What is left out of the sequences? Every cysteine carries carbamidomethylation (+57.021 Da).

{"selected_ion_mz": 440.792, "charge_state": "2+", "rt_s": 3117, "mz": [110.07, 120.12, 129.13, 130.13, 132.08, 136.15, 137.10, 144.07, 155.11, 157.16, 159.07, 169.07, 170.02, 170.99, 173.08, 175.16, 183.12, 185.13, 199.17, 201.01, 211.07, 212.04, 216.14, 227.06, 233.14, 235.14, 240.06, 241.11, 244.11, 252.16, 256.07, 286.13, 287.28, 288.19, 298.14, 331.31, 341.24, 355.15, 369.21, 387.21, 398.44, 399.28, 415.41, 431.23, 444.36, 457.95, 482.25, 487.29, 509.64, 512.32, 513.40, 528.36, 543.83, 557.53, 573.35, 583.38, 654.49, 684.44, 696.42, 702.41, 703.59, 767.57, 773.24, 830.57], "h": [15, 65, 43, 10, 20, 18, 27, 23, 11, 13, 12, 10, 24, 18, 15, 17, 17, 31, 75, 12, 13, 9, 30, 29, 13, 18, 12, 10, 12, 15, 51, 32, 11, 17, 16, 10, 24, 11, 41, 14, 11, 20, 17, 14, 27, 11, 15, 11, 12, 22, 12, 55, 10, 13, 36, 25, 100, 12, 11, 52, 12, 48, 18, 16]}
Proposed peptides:
1) ILAAIIMK(+8.01) 99%
Monoisotopic mass: 879.5707 Da
Backbone bonds with an ion: 7 of 7
Protein: Double-stranded RNA-specific adenosine deaminase (ADAR, P55265)
Location: 868-875
Stretches of unproven order: none
Marked peaks: y1 (155.11), y2 (286.13), y3 (399.28), y4 (512.32), y5 (583.38), y6 (654.49), y7 (767.57), b2 (227.06), b3 (298.14), b4 (369.21), b5 (482.25), y1-H2O (137.10), a2 (199.17)

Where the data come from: The sample under study is from Homo sapiens. Sample conditions: strain: HEK293 Flp-In T-REx; material: whole cell lysate; medium: SILAC DMEM high glucose with 10% dialyzed FBS; time: 72 h after siRNA transfection; silac mix: TRABD siRNA versus non-targeting siRNA. Enzyme used for proteolysis: trypsin. How were the spectra acquired? On Orbitrap Ascend, using HCD. Fragment masses are of low resolution, good to about 0.5 m/z.